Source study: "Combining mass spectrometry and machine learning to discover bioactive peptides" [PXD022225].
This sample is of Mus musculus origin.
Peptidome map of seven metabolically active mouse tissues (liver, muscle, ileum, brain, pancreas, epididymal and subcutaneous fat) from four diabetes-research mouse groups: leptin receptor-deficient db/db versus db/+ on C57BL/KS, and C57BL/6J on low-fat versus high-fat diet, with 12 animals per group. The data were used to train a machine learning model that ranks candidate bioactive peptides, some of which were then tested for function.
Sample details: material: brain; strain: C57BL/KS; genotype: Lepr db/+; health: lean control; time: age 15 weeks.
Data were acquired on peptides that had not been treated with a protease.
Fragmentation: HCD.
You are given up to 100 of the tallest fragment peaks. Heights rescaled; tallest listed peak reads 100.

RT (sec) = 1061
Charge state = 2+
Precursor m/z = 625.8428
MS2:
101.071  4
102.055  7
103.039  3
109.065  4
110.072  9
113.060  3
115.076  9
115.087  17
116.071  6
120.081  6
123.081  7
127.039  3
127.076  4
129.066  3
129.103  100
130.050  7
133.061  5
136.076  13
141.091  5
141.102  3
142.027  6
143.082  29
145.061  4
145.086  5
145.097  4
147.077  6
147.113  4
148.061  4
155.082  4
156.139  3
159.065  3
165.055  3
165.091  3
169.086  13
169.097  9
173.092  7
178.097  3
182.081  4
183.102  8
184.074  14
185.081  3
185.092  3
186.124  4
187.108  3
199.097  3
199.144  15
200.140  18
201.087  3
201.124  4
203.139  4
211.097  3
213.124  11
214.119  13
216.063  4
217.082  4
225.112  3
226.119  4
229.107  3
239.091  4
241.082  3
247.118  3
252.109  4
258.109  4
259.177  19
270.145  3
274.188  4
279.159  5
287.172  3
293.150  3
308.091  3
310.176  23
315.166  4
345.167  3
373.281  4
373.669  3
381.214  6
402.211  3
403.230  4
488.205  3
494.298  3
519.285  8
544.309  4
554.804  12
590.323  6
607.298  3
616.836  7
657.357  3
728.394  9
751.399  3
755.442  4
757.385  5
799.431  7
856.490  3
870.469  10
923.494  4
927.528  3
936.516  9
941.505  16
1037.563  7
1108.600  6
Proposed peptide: AAATGKQELAKY - confident
Modifications: none
Formula: C55H91N15O18
Theoretical neutral mass: 1249.6667 Da
Intensity explained: 32%
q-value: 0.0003
Precursor neutral mass: 1249.671 Da
Residues whose order the peaks leave open: G5-K6, Q7-E8
Labelled peaks: immonium Q (101.07), immonium E (102.06), a2 (115.09), immonium Y (136.08), b2 (143.08), y1 (182.08), a3 (186.12), b3 (214.12), a4 (287.17), y2-NH3 (293.15), y2 (310.18), b4 (315.17), y3 (381.21), y4 (494.30), y9++ (519.29), y10++ (554.80), y11++ (590.32), p-H2O++ (616.84), y6 (751.40), b8 (757.39), b9 (870.47), b10-H2O (923.49), y8 (936.52), b10 (941.51), y9 (1037.56), y10 (1108.60)